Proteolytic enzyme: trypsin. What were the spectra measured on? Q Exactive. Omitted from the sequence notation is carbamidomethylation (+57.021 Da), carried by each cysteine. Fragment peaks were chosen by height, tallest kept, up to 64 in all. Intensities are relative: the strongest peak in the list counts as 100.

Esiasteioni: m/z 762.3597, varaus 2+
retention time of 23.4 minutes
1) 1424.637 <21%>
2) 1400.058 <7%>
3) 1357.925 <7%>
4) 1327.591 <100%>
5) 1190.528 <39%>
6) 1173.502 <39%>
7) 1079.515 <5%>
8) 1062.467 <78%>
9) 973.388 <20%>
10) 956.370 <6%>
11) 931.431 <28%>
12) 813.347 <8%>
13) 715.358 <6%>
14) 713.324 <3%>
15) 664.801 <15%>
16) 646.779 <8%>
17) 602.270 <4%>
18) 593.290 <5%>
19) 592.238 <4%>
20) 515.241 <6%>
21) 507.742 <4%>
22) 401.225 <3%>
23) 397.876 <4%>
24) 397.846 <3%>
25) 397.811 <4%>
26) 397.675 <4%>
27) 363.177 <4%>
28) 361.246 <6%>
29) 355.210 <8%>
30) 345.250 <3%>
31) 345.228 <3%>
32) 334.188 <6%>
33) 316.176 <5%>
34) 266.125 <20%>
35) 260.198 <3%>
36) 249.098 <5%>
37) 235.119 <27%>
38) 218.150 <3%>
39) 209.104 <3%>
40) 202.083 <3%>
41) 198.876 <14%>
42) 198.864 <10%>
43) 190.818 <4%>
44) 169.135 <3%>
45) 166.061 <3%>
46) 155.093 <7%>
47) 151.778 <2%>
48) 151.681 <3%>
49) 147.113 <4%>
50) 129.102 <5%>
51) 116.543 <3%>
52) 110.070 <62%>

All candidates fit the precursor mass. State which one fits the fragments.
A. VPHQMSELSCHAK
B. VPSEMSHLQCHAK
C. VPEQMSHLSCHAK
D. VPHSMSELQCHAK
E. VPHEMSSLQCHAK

A

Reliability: almost certain
Ions assigned: 1327.59 = y11, 1062.47 = y9, 110.07 = immonium H, 1190.53 = y10, 1173.50 = y10-NH3, 931.43 = y8, 235.12 = int PH, 1424.64 = y12, 266.13 = int HQ, 355.21 = y3, 715.36 = y6, 334.19 = b3, 515.24 = y4, 129.10 = y1-H2O, 316.18 = b3-H2O, 593.29 = b5, 363.18 = int PHQ, 602.27 = y5, 147.11 = y1, 218.15 = y2, 209.10 = int HA, 169.14 = a2